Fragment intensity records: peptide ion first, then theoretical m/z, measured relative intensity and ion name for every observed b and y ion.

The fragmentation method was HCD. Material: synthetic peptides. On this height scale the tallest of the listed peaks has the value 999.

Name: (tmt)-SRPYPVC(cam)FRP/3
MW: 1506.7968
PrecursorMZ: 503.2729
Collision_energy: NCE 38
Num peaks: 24
116.071 287 y1
237.155 362 b2 2+
272.172 37 y2
285.682 12 b3 2+
317.202 75 b1
339.673 25 y5 2+
367.213 225 b4 2+
388.200 187 y6 2+
415.740 187 b5 2+
419.240 100 y3
465.274 599 b6 2+
473.303 62 b2
545.289 524 b7 2+
579.271 462 y4
596.308 25 y9 2+
618.823 150 b8 2+
678.339 462 y5
733.419 37 b4
775.392 999 y6
830.472 50 b5
929.541 25 b6
938.455 100 y7
1035.508 262 y8
1089.571 25 b7

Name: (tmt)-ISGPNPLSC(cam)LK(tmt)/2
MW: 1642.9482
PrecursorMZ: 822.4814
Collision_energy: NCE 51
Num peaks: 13
343.254 999 b1
376.276 460 y1
430.286 659 b2
487.308 490 b3
489.360 160 y2
584.361 50 b4
649.390 110 y3
698.403 460 b5
736.422 140 y4
795.456 40 b6
849.507 40 y5
908.540 20 b7
946.559 50 y6

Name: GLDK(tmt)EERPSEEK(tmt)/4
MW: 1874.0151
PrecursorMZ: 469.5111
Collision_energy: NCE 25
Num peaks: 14
171.113 100 b2
286.140 60 b3
322.202 30 b4 2+
376.276 80 y1
386.724 10 b5 2+
487.777 50 y6 2+
505.318 40 y2
529.296 10 b7 2+
530.635 190 y9 3+
552.298 160 y7 2+
568.977 999 y10 3+
616.820 360 y8 2+
621.338 20 b9 2+
685.859 60 b10 2+

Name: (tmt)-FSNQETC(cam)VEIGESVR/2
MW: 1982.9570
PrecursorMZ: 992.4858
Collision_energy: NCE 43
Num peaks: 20
175.119 999 y1
274.187 200 y2
361.219 440 y3
377.239 589 b1
464.271 270 b2
490.262 100 y4
547.283 220 y5
578.314 390 b3
660.367 450 y6
706.372 300 b4
789.410 130 y7
835.415 370 b5
888.479 110 y8
936.462 230 b6
1048.509 110 y9
1096.493 200 b7
1149.557 140 y10
1195.562 70 b8
1278.599 60 y11
1324.604 100 b9

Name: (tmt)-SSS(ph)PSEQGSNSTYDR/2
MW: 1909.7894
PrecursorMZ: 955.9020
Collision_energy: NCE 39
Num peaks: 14
175.119 999 y1
290.146 60 y2
317.202 470 b1
404.234 260 b2
453.209 80 y3
554.257 70 y4
641.289 130 y5
755.332 60 y6
842.364 80 y7
899.385 180 y8
1027.444 190 y9
1156.487 60 y10
1243.519 50 y11
1340.571 470 y12

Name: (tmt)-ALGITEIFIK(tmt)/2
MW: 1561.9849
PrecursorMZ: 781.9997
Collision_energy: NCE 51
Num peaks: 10
301.207 999 b1
376.276 270 y1
414.291 480 b2
471.313 819 b3
489.360 100 y2
584.397 290 b4
636.428 60 y3
685.445 190 b5
814.487 190 b6
927.571 20 b7

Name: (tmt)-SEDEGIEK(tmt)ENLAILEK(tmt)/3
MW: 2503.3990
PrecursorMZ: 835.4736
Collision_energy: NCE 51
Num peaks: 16
317.202 340 b1
376.276 390 y1
446.245 290 b2
505.318 170 y2
561.272 999 b3
618.402 130 y3
673.864 30 b8 2+
690.314 330 b4
731.486 30 y4
738.385 40 b9 2+
747.336 509 b5
758.479 30 y9 2+
795.407 50 b10 2+
802.524 20 y5
860.420 160 b6
989.462 120 b7

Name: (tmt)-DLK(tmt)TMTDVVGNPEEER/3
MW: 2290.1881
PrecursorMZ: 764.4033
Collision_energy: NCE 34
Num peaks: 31
175.119 250 y1
304.162 210 y2
330.153 30 y5 2+
345.197 130 b1
408.273 80 b3 2+
433.204 90 y3
458.281 30 b2
458.797 80 b4 2+
524.317 140 b5 2+
574.841 80 b6 2+
632.355 999 b7 2+
659.299 110 y5
681.889 310 b8 2+
731.423 230 b9 2+
759.934 120 b10 2+
773.342 50 y6
816.955 220 b11 2+
830.364 200 y7
865.482 20 b12 2+
917.464 30 y14 2+
929.432 110 y8
930.003 50 b13 2+
974.006 80 y15 2+
994.524 50 b14 2+
1028.501 160 y9
1059.045 80 b15 2+
1143.528 30 y10
1244.575 30 y11
1263.702 20 b7
1375.616 20 y12
1476.663 10 y13

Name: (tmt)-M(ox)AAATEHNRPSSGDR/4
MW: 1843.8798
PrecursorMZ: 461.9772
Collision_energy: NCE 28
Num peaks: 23
175.119 185 y1
309.646 37 y6 2+
342.501 462 y9 3+
377.206 92 b1
385.515 92 y10 3+
419.197 278 y11 3+
442.226 111 b10 3+
442.876 92 y12 3+
444.718 444 y8 2+
448.243 444 b2
466.555 37 y13 3+
513.247 999 y9 2+
519.280 296 b3
536.258 111 b8 2+
557.597 92 b14 3+
577.768 574 y10 2+
590.317 259 b4
618.284 92 y6
628.292 592 y11 2+
663.811 462 y12 2+
691.365 74 b5
734.848 55 y14 2+
820.407 74 b6

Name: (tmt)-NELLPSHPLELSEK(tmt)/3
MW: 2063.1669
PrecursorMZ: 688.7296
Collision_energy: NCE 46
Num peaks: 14
344.213 180 b1
376.276 230 y1
473.256 999 b2
505.318 100 y2
586.340 949 b3
591.340 10 y8 2+
592.350 240 y3
699.424 579 b4
705.434 130 y4
796.477 40 b5
834.477 80 y5
883.509 100 b6
947.561 50 y6
1044.614 40 y7

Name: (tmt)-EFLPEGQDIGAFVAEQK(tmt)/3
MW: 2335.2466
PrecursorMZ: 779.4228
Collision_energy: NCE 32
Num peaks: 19
359.213 70 b1
376.276 589 y1
504.334 360 y2
506.281 110 b2
619.365 999 b3
633.377 380 y3
704.414 829 y4
716.418 50 b4
803.482 300 y5
845.461 270 b5
902.482 90 b6
950.551 200 y6
1021.588 70 y7
1030.541 120 b7
1078.609 250 y8
1145.568 490 b8
1258.652 90 b9
1315.673 50 b10
1386.710 90 b11

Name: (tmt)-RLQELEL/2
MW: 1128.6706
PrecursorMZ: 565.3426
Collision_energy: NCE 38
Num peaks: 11
132.102 160 y1
261.145 60 y2
378.732 999 b4 2+
386.271 90 b1
435.274 410 b5 2+
499.355 80 b2
499.795 869 b6 2+
627.414 50 b3
756.457 210 b4
869.541 80 b5
998.583 60 b6

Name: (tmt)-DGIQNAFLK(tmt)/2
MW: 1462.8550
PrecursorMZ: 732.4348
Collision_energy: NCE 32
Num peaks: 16
345.197 689 b1
376.276 999 y1
402.219 430 b2
489.360 569 y2
515.303 699 b3
636.428 569 y3
643.361 559 b4
707.465 440 y4
757.404 579 b5
821.508 519 y5
828.441 619 b6
949.567 480 y6
975.510 579 b7
1062.651 70 y7
1088.594 360 b8
1119.672 430 y8

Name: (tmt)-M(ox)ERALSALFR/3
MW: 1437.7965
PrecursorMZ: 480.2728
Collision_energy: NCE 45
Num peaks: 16
175.119 999 y1
322.187 180 y2
331.678 20 b3 2+
377.206 40 b1
423.739 10 b5 2+
435.271 400 y3
467.285 150 y8 2+
502.773 20 b7 2+
506.309 270 y4
531.806 180 y9 2+
559.315 90 b8 2+
593.341 759 y5
706.425 310 y6
777.462 350 y7
846.471 20 b5
1062.605 10 y9